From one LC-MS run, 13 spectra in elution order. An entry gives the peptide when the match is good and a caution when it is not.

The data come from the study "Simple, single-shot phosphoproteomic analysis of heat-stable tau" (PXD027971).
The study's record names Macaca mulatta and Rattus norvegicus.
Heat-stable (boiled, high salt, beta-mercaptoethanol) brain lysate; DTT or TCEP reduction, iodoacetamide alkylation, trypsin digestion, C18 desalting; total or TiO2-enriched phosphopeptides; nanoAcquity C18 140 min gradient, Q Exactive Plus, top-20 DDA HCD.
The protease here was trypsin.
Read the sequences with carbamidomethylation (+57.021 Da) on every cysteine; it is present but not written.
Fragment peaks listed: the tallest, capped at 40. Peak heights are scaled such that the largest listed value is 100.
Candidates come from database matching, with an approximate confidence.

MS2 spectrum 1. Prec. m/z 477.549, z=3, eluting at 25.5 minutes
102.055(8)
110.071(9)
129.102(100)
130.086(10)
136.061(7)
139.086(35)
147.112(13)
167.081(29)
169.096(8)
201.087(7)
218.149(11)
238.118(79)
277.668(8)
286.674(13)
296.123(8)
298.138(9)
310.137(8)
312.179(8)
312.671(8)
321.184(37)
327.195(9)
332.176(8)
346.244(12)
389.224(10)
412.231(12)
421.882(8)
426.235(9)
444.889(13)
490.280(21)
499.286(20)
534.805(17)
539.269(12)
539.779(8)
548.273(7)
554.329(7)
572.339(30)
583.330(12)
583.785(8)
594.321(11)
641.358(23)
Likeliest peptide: S[Phospho]PAEVKS[Phospho]PEKAK
Certainty: 0.99
Could also be: none found
Backbone bonds with an ion: 6 of 11 | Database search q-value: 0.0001
Marked peaks:
* 147.112 = y(1)
* 218.149 = y(2)
* 346.244 = y(3)
* 572.339 = y(5)
* 286.674 = y(5)++
* 548.273 = y(9)++
* 421.882 = y(11)+++
* 129.102 = y(1)-H2O
* 130.086 = y(1)-NH3
* 554.329 = y(5)-H2O
* 277.668 = y(5)-H2O++
* 641.358 = y(6)-H3PO4
* 321.184 = y(6)-H3PO4++
* 499.286 = y(9)-H3PO4++
* 539.269 = y(9)-H2O++
* 534.805 = y(10)-H3PO4++
* 583.330 = y(11)-H3PO4++
* 167.081 = b(2)-H3PO4
* 238.118 = b(3)-H3PO4
* 594.321 = b(6)-H3PO4
* 444.889 = p-H3PO4+++
* 169.096 = internal PA
* 201.087 = internal AE
* 298.138 = internal PAE
* 426.235 = internal PEKA
* 102.055 = E immonium

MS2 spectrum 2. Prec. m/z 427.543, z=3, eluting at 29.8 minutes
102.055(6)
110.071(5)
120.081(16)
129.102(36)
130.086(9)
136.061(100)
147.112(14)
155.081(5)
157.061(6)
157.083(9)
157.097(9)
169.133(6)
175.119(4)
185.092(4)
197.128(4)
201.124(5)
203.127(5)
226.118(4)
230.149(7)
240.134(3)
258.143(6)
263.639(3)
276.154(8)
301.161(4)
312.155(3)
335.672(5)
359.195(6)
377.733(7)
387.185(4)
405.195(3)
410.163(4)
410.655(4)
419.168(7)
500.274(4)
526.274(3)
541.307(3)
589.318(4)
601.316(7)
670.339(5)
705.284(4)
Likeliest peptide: SPVTKS[Phospho]PVEEK
Certainty: 0.98
Could also be: none found
Backbone bonds with an ion: 5 of 10
Marked peaks:
* 147.112 = y(1)
* 276.154 = y(2)
* 405.195 = y(3)
* 601.316 = y(5)
* 301.161 = y(5)++
* 185.092 = b(2)
* 129.102 = y(1)-H2O
* 130.086 = y(1)-NH3
* 258.143 = y(2)-H2O
* 387.185 = y(3)-H2O
* 670.339 = y(6)-H3PO4
* 335.672 = y(6)-H3PO4++
* 157.097 = a(2)
* 102.055 = E immonium

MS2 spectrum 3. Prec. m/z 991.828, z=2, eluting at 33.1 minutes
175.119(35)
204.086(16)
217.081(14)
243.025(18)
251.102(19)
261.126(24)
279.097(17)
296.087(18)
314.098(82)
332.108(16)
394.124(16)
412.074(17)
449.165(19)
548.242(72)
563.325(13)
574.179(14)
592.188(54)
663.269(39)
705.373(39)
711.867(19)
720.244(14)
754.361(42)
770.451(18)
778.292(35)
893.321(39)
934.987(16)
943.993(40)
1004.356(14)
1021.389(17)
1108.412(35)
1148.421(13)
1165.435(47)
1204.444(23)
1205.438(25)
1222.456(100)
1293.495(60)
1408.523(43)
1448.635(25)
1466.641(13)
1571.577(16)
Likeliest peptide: S[Phospho]EDYDAGGSQDDDGSNDR
Certainty: 0.99
Could also be: none found
Backbone bonds with an ion: 12 of 17 | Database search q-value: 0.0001
Marked peaks:
* 175.119 = y(1)
* 548.242 = y(5)
* 663.269 = y(6)
* 778.292 = y(7)
* 893.321 = y(8)
* 1021.389 = y(9)
* 1108.412 = y(10)
* 1165.435 = y(11)
* 1222.456 = y(12)
* 1293.495 = y(13)
* 1408.523 = y(14)
* 1571.577 = y(15)
* 412.074 = b(3)
* 1004.356 = y(9)-NH3
* 1204.444 = y(12)-H2O
* 1205.438 = y(12)-NH3
* 314.098 = b(3)-H3PO4
* 592.188 = b(5)-H3PO4
* 720.244 = b(7)-H3PO4
* 251.102 = internal DY-CO
* 279.097 = internal DY
* 394.124 = internal DYD

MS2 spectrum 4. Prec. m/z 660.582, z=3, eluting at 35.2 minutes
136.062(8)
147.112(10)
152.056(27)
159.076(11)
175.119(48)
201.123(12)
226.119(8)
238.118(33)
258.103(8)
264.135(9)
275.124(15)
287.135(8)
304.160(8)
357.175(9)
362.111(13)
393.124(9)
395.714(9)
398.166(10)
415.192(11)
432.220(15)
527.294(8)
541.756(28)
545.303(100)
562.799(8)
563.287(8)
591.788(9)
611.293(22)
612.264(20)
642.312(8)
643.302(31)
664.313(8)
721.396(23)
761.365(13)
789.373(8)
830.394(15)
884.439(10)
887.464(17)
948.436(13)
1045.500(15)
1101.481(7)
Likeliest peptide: GTDDS[Phospho]PKDS[Phospho]QEDLQER
Certainty: 0.90
Could also be: none found
Backbone bonds with an ion: 6 of 15 | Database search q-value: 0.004
Marked peaks:
* 175.119 = y(1)
* 304.160 = y(2)
* 432.220 = y(3)
* 545.303 = y(4)
* 789.373 = y(6)
* 159.076 = b(2)
* 287.135 = y(2)-NH3
* 415.192 = y(3)-NH3
* 527.294 = y(4)-H2O
* 643.302 = y(5)-NH3
* 1101.481 = y(9)-H3PO4
* 357.175 = internal DLQ

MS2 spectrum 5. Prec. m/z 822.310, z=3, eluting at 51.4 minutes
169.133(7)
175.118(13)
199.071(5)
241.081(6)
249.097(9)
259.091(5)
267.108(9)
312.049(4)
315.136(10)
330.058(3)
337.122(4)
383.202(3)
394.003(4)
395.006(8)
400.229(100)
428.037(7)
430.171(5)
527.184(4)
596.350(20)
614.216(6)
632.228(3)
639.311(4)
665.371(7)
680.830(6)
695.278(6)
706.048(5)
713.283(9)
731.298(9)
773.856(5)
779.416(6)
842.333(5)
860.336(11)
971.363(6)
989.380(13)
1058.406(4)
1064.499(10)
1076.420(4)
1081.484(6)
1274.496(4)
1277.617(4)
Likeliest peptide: EHYDSVEESSES[Phospho]ENS[Phospho]PVPQR
Certainty: 0.50
Could also be: EHYDSVEESS[Phospho]ESENS[Phospho]PVPQR (confidence 0.40); EHYDSVEES[Phospho]SESENS[Phospho]PVPQR (confidence 0.05)
Marked peaks under the best match:
* 175.118 = y(1)
* 400.229 = y(3)
* 596.350 = y(5)
* 267.108 = b(2)
* 430.171 = b(3)
* 632.228 = b(5)
* 731.298 = b(6)
* 860.336 = b(7)
* 989.380 = b(8)
* 1076.420 = b(9)
* 383.202 = y(3)-NH3
* 665.371 = y(6)-H3PO4
* 779.416 = y(7)-H3PO4
* 249.097 = b(2)-H2O
* 527.184 = b(4)-H2O
* 614.216 = b(5)-H2O
* 713.283 = b(6)-H2O
* 842.333 = b(7)-H2O
* 971.363 = b(8)-H2O
* 1058.406 = b(9)-H2O
* 241.081 = internal EE-H2O
* 259.091 = internal EE

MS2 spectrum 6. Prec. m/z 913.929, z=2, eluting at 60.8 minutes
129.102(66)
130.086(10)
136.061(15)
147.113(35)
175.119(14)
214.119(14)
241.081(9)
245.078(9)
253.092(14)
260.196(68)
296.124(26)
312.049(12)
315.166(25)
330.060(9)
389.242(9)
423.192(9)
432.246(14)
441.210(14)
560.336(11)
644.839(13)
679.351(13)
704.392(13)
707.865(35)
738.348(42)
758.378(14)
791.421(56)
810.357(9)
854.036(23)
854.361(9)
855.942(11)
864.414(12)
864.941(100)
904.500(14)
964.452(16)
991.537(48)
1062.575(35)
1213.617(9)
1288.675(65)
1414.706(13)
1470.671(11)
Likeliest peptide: GGVTGS[Phospho]PEASISGSKGDLK
Certainty: 0.99
Could also be: none found
Backbone bonds with an ion: 12 of 18 | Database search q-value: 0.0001 | Protein: AHNAK nucleoprotein (AHNAK, A0A5F7ZZ82)
Marked peaks:
* 147.113 = y(1)
* 260.196 = y(2)
* 432.246 = y(4)
* 560.336 = y(5)
* 704.392 = y(7)
* 791.421 = y(8)
* 904.500 = y(9)
* 991.537 = y(10)
* 1062.575 = y(11)
* 1288.675 = y(13)
* 644.839 = y(13)++
* 214.119 = b(3)
* 315.166 = b(4)
* 129.102 = y(1)-H2O
* 130.086 = y(1)-NH3
* 679.351 = y(14)-H3PO4++
* 1414.706 = y(15)-H3PO4
* 707.865 = y(15)-H3PO4++
* 758.378 = y(16)-H3PO4++
* 441.210 = b(6)-H3PO4
* 738.348 = b(9)-H3PO4
* 864.941 = p-H3PO4++

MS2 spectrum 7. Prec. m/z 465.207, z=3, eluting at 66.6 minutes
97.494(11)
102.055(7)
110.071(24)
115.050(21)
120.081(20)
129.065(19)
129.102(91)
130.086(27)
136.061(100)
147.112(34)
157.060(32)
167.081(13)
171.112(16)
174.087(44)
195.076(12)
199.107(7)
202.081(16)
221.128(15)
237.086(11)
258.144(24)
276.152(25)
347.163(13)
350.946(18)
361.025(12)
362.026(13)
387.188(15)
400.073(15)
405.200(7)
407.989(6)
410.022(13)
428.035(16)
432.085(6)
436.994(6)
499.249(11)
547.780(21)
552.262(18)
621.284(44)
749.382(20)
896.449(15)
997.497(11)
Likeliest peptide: NSPTFKS[Phospho]FEEK
Certainty: 0.99
Could also be: none found
Backbone bonds with an ion: 5 of 10
Marked peaks:
* 147.112 = y(1)
* 276.152 = y(2)
* 405.200 = y(3)
* 552.262 = y(4)
* 202.081 = b(2)
* 129.102 = y(1)-H2O
* 130.086 = y(1)-NH3
* 258.144 = y(2)-H2O
* 387.188 = y(3)-H2O
* 621.284 = y(5)-H3PO4
* 749.382 = y(6)-H3PO4
* 896.449 = y(7)-H3PO4
* 997.497 = y(8)-H3PO4
* 499.249 = y(8)-H3PO4++
* 547.780 = y(9)-H3PO4++
* 174.087 = a(2)
* 171.112 = internal PT-CO
* 199.107 = internal PT
* 102.055 = E immonium
* 120.081 = F immonium

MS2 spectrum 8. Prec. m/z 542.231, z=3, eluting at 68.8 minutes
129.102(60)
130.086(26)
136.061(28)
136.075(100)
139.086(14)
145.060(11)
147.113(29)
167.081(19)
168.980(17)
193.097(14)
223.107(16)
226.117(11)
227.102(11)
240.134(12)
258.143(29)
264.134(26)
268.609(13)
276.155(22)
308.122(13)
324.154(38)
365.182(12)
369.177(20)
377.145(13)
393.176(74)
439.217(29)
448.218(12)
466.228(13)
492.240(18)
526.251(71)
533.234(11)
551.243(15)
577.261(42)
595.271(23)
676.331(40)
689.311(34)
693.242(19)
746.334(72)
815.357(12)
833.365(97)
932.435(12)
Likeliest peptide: TTS[Phospho]PPEVSGYSYEK
Certainty: 0.75
Could also be: T[Phospho]TSPPEVSGYSYEK (confidence 0.10); TT[Phospho]SPPEVSGYSYEK (confidence 0.10)
Marked peaks under the best match:
* 147.113 = y(1)
* 276.155 = y(2)
* 439.217 = y(3)
* 526.251 = y(4)
* 689.311 = y(5)
* 746.334 = y(6)
* 833.365 = y(7)
* 932.435 = y(8)
* 693.242 = b(6)
* 129.102 = y(1)-H2O
* 130.086 = y(1)-NH3
* 258.143 = y(2)-H2O
* 815.357 = y(7)-H2O
* 369.177 = b(4)-H3PO4
* 466.228 = b(5)-H3PO4
* 595.271 = b(6)-H3PO4
* 145.060 = internal SG
* 227.102 = internal PE
* 308.122 = internal SGY
* 324.154 = internal PPE
* 136.075 = Y immonium

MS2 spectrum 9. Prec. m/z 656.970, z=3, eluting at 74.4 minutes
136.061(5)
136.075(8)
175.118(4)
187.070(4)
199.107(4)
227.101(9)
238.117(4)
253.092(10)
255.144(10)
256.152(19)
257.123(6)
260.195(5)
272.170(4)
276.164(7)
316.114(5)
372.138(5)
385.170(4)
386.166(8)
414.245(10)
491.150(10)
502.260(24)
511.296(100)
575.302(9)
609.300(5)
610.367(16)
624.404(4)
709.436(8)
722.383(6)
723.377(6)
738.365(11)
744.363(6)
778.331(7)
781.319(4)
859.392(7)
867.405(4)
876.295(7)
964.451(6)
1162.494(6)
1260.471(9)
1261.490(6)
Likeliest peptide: AGQEPS[Phospho]PEPGTEVVPAAPR
Certainty: 0.80
Could also be: AGQEPSPEPGT[Phospho]EVVPAAPR (confidence 0.10)
Marked peaks under the best match:
* 175.118 = y(1)
* 272.170 = y(2)
* 414.245 = y(4)
* 511.296 = y(5)
* 256.152 = y(5)++
* 610.367 = y(6)
* 709.436 = y(7)
* 257.123 = b(3)
* 386.166 = b(4)
* 1260.471 = b(12)
* 255.144 = y(2)-NH3
* 778.331 = b(8)-H3PO4
* 1162.494 = b(12)-H3PO4
* 199.107 = internal EP-CO
* 227.101 = internal EP
* 385.170 = internal EPGT
* 491.150 = internal EPS[Phospho]P

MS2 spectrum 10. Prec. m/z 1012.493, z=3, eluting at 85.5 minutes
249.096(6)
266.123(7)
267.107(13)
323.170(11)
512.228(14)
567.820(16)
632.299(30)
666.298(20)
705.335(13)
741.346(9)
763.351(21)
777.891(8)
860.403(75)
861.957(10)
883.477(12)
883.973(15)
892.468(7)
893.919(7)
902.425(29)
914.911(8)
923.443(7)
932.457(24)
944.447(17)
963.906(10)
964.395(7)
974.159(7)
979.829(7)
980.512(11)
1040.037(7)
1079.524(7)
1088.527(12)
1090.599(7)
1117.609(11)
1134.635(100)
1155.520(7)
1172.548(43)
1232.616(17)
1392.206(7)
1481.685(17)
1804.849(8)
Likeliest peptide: RRATLGPT[Phospho]PTTPPQPPDPSQPPPGPMQH
Certainty: 0.50
Could also be: RRATLGPTPTT[Phospho]PPQPPDPSQPPPGPMQH (confidence 0.20); RRAT[Phospho]LGPTPTTPPQPPDPSQPPPGPMQH (confidence 0.10); RRATLGPTPT[Phospho]TPPQPPDPSQPPPGPMQH (confidence 0.05)
Marked peaks under the best match:
* 512.228 = y(4)
* 666.298 = y(6)
* 763.351 = y(7)
* 860.403 = y(8)
* 1172.548 = y(11)
* 1481.685 = y(14)
* 741.346 = y(14)++
* 902.425 = y(17)++
* 1232.616 = b(11)
* 777.891 = b(14)++
* 932.457 = b(17)++
* 1088.527 = b(20)++
* 266.123 = y(2)-H2O
* 267.107 = y(2)-NH3
* 1155.520 = y(11)-NH3
* 893.919 = y(17)-NH3++
* 944.447 = y(18)-NH3++
* 1134.635 = b(11)-H3PO4
* 567.820 = b(11)-H3PO4++
* 883.477 = b(17)-H3PO4++
* 923.443 = b(17)-H2O++
* 1079.524 = b(20)-H2O++
* 979.829 = p-H3PO4+++
* 323.170 = internal PPQ
* 632.299 = internal PPQPPD
* 883.973 = b(17)-H3PO4++ isotope

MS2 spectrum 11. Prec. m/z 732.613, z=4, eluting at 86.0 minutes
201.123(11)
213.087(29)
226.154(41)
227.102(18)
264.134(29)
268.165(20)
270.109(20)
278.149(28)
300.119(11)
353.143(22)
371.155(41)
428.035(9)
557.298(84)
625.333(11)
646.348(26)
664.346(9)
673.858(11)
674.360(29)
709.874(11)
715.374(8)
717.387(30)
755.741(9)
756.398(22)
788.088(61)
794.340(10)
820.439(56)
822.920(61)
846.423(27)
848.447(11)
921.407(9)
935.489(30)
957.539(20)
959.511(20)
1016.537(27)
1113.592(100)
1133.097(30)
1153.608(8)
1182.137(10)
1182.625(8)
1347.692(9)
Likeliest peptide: ASET[Phospho]PPPVAQPKPEAPHPGLEATLQER
Certainty: 0.50
Could also be: AS[Phospho]ETPPPVAQPKPEAPHPGLEATLQER (confidence 0.50)
Protein: Coiled-coil and C2 domain-containing protein 1A (CC2D1A, F6YXZ2)
Marked peaks under the best match:
* 646.348 = y(5)
* 717.387 = y(6)
* 846.423 = y(7)
* 959.511 = y(8)
* 1016.537 = y(9)
* 1113.592 = y(10)
* 557.298 = y(10)++
* 1347.692 = y(12)
* 674.360 = y(12)++
* 709.874 = y(13)++
* 822.920 = y(15)++
* 935.489 = y(17)++
* 1133.097 = y(21)++
* 755.741 = y(21)+++
* 788.088 = y(22)+++
* 820.439 = y(23)+++
* 270.109 = b(3)-H2O
* 371.155 = b(4)-H3PO4
* 226.154 = internal PK
* 227.102 = internal PE
* 268.165 = internal PVA

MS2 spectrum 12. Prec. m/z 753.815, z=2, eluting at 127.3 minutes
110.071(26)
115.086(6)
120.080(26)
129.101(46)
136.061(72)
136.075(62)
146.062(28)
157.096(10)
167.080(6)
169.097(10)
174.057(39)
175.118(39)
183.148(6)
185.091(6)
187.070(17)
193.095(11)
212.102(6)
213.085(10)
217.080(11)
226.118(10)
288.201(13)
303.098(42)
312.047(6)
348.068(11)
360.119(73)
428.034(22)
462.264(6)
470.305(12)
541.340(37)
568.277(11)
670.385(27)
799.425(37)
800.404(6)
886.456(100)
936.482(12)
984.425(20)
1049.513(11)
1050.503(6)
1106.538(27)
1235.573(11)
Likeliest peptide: [Acetyl]-MEGYSEEAS[Phospho]LLR
Certainty: 0.99
Could also be: none found
Backbone bonds with an ion: 7 of 11 | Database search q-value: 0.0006
Marked peaks:
* 175.118 = y(1)
* 288.201 = y(2)
* 568.277 = y(4)
* 984.425 = y(8)
* 174.057 = b(1)
* 303.098 = b(2)
* 360.119 = b(3)
* 470.305 = y(4)-H3PO4
* 541.340 = y(5)-H3PO4
* 670.385 = y(6)-H3PO4
* 799.425 = y(7)-H3PO4
* 886.456 = y(8)-H3PO4
* 1049.513 = y(9)-H3PO4
* 1106.538 = y(10)-H3PO4
* 1235.573 = y(11)-H3PO4
* 146.062 = a(1)
* 187.070 = internal EG
* 217.080 = internal SE
* 136.075 = Y immonium

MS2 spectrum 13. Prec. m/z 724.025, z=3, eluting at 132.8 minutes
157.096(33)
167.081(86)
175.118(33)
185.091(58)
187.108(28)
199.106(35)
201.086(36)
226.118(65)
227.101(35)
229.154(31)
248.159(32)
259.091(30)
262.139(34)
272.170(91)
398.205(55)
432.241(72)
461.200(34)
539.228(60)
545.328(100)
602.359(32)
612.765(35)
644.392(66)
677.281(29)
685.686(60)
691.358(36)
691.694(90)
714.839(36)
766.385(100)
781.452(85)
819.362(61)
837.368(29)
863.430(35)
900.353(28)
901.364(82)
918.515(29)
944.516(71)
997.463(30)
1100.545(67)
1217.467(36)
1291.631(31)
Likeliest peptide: QRSLSTSGES[Phospho]LYHVLGLDK
Certainty: 0.25
Could also be: QRSLS[Phospho]TSGESLYHVLGLDK (confidence 0.20); QRSLSTS[Phospho]GESLYHVLGLDK (confidence 0.15); QRS[Phospho]LSTSGESLYHVLGLDK (confidence 0.15); something else (confidence 0.25)
Marked peaks under the best match:
* 262.139 = y(2)
* 432.241 = y(4)
* 545.328 = y(5)
* 644.392 = y(6)
* 781.452 = y(7)
* 944.516 = y(8)
* 1291.631 = b(12)-H3PO4
* 714.839 = b(13)-H3PO4++
* 691.358 = p-H3PO4+++